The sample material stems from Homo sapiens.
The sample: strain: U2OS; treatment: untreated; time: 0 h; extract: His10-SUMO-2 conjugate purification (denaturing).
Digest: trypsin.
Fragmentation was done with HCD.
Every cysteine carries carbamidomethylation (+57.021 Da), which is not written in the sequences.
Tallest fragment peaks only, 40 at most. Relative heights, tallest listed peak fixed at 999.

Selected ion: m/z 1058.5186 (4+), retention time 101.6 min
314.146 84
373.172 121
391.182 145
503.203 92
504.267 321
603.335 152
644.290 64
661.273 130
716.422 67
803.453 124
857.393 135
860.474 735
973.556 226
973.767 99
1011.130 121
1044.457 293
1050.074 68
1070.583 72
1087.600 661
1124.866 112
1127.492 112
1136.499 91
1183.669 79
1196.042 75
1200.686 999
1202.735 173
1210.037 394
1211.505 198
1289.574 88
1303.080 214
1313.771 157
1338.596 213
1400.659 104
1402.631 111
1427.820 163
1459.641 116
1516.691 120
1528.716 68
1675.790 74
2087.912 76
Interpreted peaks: int AQN 314.146, y3-H2O 373.172, y3 391.182, b4 503.203, y4 504.267, y5 603.335, b12 2+ 644.290, b6 661.273, y6 716.422, y7 803.453, b8 857.393, y8 860.474, y9 973.556, b26 3+ 1011.130, b18 2+ 1044.457, y10-NH3 1070.583, y10 1087.600, b20-H2O 2+ 1127.492, b20 2+ 1136.499, y11-NH3 1183.669, y11 1200.686, b21 2+ 1210.037, b22 2+ 1303.080, y12 1313.771, b23 2+ 1338.596, b13 1400.659, b24 2+ 1402.631, y13 1427.820, b25 2+ 1459.641, b14 1528.716, b15 1675.790, b18 2087.912
Top hit: ARCDASPVTNNTIQFHCDPSFWAQNIINLGSLVIEDK, probability 99%
Theoretical neutral mass: 4230.0263 Da | Matched intensity: 87% | Cleavages seen: 23 of 36 | Species: Homo sapiens | Observed mass: 4230.045 Da | Residues the ladder does not order: A1-D4, A5-S6, P7-V8, T9-T12, H16-D18, P19-S20, E35-K37